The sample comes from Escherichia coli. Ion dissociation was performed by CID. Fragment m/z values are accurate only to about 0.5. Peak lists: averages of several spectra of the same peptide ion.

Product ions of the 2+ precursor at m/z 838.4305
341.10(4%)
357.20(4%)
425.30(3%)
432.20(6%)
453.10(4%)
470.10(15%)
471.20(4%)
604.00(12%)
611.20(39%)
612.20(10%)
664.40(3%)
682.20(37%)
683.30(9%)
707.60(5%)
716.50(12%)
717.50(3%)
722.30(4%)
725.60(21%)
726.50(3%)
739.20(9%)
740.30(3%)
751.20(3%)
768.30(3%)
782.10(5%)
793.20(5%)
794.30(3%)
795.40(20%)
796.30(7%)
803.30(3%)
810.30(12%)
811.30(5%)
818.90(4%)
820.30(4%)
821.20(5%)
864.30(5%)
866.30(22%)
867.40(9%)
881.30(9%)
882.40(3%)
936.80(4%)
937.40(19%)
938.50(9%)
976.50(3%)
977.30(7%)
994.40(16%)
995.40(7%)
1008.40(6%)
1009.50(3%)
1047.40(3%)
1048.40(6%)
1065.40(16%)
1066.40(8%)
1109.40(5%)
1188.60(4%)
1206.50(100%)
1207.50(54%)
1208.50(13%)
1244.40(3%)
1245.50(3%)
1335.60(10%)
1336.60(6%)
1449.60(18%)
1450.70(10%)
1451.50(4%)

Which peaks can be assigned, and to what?
1206.50,y13+
1207.50,y13+ 13C
611.20,y6+
682.20,y7+
866.30,y9+
795.40,y8+
937.40,y10+
1449.60,y15+
1065.40,b11+
994.40,b10+
470.10,b4+
810.30,b8+
612.20,y6+ 13C
1450.70,y15+ 13C
1335.60,y14+
683.30,y7+ 13C
739.20,b7+
938.50,y10+ 13C
867.40,y9+ 13C
881.30,b9+
1066.40,b11+ 13C
796.30,y8+ 13C
995.40,b10+ 13C
1048.40,b11-NH3+
1008.40,y11+
1336.60,y14+ 13C
1109.40,y12+
811.30,b8+ 13C
864.30,b9-NH3+
722.30,b7-NH3+
341.10,b3+
453.10,b4-NH3+
1188.60,y13-H2O+
471.20,b4+ 13C
1047.40,b11-H2O+
882.40,b9+ 13C
1009.50,y11+ 13C
740.30,b7+ 13C
976.50,b10-H2O+

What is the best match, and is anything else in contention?
LLNEPTAAAIAYGLDSG
ID confidence: 0.99

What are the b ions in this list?
b3, b4, b7, b8, b9, b10 and b11.

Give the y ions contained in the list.
y6, y7, y8, y9, y10, y11, y12, y13, y14 and y15.

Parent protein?
Chaperone protein HscA (hscA, P0A6Z1), residues 182 to 198.

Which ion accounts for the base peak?
The identity of the m/z 1206.50 peak is y13+: the last 13 residues (PTAAAIAYGLDSG), charge 1+.